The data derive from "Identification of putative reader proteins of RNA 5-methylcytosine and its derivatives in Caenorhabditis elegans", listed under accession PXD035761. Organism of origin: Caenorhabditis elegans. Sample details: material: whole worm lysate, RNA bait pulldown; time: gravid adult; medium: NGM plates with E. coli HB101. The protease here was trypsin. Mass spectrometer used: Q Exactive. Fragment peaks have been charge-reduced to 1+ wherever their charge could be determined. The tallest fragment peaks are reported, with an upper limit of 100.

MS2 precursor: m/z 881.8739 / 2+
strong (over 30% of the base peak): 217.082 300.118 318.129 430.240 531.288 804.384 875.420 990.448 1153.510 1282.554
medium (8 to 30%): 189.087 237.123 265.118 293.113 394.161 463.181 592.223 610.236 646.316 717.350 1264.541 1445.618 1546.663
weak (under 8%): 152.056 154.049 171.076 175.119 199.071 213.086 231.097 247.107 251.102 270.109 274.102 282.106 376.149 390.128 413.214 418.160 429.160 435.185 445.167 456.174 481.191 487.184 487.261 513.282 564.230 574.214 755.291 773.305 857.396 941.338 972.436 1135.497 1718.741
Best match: SETYEYDASADTPASR (99%)
Modified residues: none; Theoretical neutral mass: 1761.7330 Da; Mass error: +0.2 ppm; Intensity explained: 96%; Backbone bonds with an ion: 12 of 15; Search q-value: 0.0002; Species: Caenorhabditis elegans; Neutral mass: 1761.733 Da; Order taken from the database: S1-E2, P13-S15
Fragment annotation: 175.119 is y1 | 430.240 is y4 | 531.288 is y5 | 646.316 is y6 | 717.350 is y7 | 804.384 is y8 | 875.420 is y9 | 990.448 is y10 | 1153.510 is y11 | 1282.554 is y12 | 1445.618 is y13 | 1546.663 is y14 | 217.082 is b2 | 318.129 is b3 | 481.191 is b4 | 610.236 is b5 | 773.305 is b6 | 413.214 is y4-NH3 | 513.282 is y5-H2O | 972.436 is y10-H2O | 1135.497 is y11-H2O | 1264.541 is y12-H2O | 199.071 is b2-H2O | 300.118 is b3-H2O | 463.181 is b4-H2O | 592.223 is b5-H2O | 755.291 is b6-H2O | 189.087 is a2 | 213.086 is internal-ET-H2O | 231.097 is internal-ET | 237.123 is internal-TY-CO | 247.107 is internal-TY-H2O | 265.118 is internal-TY | 274.102 is internal-DAS | 293.113 is internal-YE | 376.149 is internal-ETY-H2O | 394.161 is internal-ETY | 456.174 is internal-YEY